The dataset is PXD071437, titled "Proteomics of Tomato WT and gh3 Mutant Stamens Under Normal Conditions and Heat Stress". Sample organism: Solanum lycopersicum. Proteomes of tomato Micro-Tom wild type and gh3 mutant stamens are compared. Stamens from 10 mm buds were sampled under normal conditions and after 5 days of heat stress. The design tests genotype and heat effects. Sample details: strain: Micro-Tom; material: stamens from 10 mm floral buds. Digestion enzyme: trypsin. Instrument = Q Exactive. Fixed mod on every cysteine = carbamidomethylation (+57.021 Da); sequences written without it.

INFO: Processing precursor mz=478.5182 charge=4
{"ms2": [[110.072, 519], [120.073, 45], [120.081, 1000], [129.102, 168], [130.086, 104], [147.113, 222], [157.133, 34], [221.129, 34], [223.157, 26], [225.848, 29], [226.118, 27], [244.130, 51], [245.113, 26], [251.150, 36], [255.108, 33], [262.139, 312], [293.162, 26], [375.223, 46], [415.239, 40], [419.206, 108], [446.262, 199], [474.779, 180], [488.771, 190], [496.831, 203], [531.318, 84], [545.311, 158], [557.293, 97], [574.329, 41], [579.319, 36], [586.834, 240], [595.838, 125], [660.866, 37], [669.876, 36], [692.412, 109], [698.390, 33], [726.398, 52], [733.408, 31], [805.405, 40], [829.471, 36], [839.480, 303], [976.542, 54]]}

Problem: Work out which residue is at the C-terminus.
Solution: Lysine [K].

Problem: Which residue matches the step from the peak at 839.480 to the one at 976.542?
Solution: Spacing 137.062 -> histidine (H), residue mass 137.059.

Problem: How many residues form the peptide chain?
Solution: Peptide length = 16 residues.

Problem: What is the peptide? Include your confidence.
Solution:
1. FDRPPILHLTFQALDK [99%]

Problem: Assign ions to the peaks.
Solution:
* 120.08 = imm(F)
* 110.07 = imm(H)
* 262.14 = y(2)
* 839.48 = b(7)
* 586.83 = b(10)-H2O++
* 147.11 = y(1)
* 446.26 = y(4)
* 488.77 = b(8)++
* 129.10 = y(1)-H2O
* 545.31 = b(9)++
* 595.84 = b(10)++
* 419.21 = b(3)
* 130.09 = y(1)-NH3
* 557.29 = y(5)-NH3
* 976.54 = b(8)
* 726.40 = b(6)
* 244.13 = y(2)-H2O
* 375.22 = y(3)
* 574.33 = y(5)
* 805.41 = y(7)-NH3
* 660.87 = b(11)-NH3++
* 251.15 = int(LH)
* 733.41 = b(12)++
* 245.11 = y(2)-NH3
* 223.16 = int(LH-CO)

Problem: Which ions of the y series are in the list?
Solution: y1, y2, y3, y4 and y5.

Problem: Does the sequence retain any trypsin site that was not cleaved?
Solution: No site was missed.

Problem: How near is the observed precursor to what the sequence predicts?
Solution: Calculated m/z: 478.5176; error: +1.2 ppm.

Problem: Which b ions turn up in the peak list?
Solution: b3, b6, b7, b8, b9, b10 and b12.